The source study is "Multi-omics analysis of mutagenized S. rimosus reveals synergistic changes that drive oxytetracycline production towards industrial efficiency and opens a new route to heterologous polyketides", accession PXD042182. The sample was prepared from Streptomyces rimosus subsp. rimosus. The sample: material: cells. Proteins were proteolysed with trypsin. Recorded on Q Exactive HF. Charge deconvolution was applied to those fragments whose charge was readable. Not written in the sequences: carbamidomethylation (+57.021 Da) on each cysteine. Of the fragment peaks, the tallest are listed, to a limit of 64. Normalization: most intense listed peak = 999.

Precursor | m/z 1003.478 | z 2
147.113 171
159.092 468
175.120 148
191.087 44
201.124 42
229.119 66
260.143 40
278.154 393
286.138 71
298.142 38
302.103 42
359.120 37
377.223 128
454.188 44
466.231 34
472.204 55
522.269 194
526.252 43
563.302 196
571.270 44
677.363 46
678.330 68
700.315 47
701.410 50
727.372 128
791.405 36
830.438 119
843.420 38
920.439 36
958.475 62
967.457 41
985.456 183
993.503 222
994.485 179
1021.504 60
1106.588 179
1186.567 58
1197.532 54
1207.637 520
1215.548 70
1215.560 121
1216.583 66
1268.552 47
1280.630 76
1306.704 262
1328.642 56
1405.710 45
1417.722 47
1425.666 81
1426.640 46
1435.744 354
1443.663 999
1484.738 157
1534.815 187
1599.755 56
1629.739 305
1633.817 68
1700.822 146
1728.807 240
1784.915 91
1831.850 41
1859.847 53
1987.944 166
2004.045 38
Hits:
#1 EQDLDRIDTEIDWVMK - 99%
Modifications: none; Chemical formula: C86H136N22O31S; Intensity explained: 53%; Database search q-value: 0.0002; Protein: Pup--protein ligase (pafA, A0ABY3Z9S6); Residues: 316-331; Species: Streptomyces rimosus; Residues whose order the peaks leave open: E1-D3, L4-D5, R6-D8
Identified fragments: 1443.663 = b12, 159.092 = Imm-W, 278.154 = y2, 1629.739 = b13, 1728.807 = b14, 563.302 = y4, 985.456 = b8, 994.485 = prec-H2O 2+, 147.113 = y1, 1700.822 = a14, 377.223 = y3, 1425.666 = b12-H2O, 1215.548 = b10, 678.330 = y5, 1633.817 = y13, 229.119 = int DL, 1021.504 = y8, 1328.642 = b11, 472.204 = int QDLD, 1197.532 = b10-H2O, 1859.847 = b15, 1426.640 = b12-NH3, 1405.710 = y11, 201.124 = int DL-CO, 1831.850 = a15, 967.457 = b8-H2O, 260.143 = y2-H2O, 791.405 = y6, 920.439 = y7